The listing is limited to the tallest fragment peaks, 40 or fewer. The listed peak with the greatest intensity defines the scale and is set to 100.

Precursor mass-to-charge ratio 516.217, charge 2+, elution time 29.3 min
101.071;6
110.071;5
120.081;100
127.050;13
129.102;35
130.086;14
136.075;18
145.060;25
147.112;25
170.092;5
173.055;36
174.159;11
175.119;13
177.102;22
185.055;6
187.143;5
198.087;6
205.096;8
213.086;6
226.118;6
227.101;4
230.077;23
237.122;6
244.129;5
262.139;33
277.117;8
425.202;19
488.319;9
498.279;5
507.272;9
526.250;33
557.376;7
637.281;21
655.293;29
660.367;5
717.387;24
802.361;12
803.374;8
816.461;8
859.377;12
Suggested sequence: DGGFETYDK (99%)
Mods: none | Calculated monoisotopic mass: 1030.4244 Da | Share of listed intensity explained: 74% | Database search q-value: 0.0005 | Neutral mass: 1030.419 Da | Stretches of unproven order: D1-G2
Explained peaks: 120.08 -> immonium F | 129.10 -> y1-H2O | 130.09 -> y1-NH3 | 136.08 -> immonium Y | 145.06 -> a2 | 147.11 -> y1 | 173.06 -> b2 | 177.10 -> GF-CO internal | 205.10 -> GF internal | 230.08 -> b3 | 244.13 -> y2-H2O | 262.14 -> y2 | 277.12 -> FE internal | 425.20 -> y3 | 526.25 -> y4 | 637.28 -> y5-H2O | 655.29 -> y5 | 802.36 -> y6 | 859.38 -> y7

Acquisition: Digestion protease: trypsin. Mass spectrometer used: Q Exactive.